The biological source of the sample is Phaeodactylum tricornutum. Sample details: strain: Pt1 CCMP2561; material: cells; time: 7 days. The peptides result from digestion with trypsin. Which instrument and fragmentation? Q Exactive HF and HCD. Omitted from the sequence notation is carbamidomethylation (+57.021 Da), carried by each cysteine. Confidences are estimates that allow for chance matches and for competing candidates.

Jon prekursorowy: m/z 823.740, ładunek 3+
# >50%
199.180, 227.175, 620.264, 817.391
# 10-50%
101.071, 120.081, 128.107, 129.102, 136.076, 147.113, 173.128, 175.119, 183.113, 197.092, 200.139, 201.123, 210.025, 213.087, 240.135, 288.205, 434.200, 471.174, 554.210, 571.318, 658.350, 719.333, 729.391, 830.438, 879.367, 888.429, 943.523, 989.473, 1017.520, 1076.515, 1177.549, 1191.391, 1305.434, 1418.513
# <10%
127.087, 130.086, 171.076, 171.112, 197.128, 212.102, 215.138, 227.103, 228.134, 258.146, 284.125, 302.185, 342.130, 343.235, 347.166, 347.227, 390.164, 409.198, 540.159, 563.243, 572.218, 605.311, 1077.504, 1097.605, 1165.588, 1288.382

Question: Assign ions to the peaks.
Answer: 101.071 = immonium Q, 120.081 = immonium F, 129.102 = y1-H2O, 130.086 = y1-NH3, 136.076 = immonium Y, 147.113 = y1, 173.128 = a2, 183.113 = b2-H2O, 201.123 = b2, 240.135 = b3-H2O, 258.146 = b3, 284.125 = int APD, 342.130 = int PDE, 347.227 = y3, 390.164 = int PEY, 409.198 = y7^2, 471.174 = int PDEE, 572.218 = int PDEET, 605.311 = y5, 817.391 = y7, 888.429 = y8, 989.473 = y9, 1017.520 = b9, 1076.515 = y10, 1177.549 = y11

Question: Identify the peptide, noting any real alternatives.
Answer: VTGLEKPEYFQTSTAPDEETVK
Reliability: 99%

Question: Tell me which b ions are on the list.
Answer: b2, b3 and b9.

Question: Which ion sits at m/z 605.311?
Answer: m/z 605.311 is identified as y5, representing the last 5 residues (EETVK), charge 1+.

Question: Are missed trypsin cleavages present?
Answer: None were missed.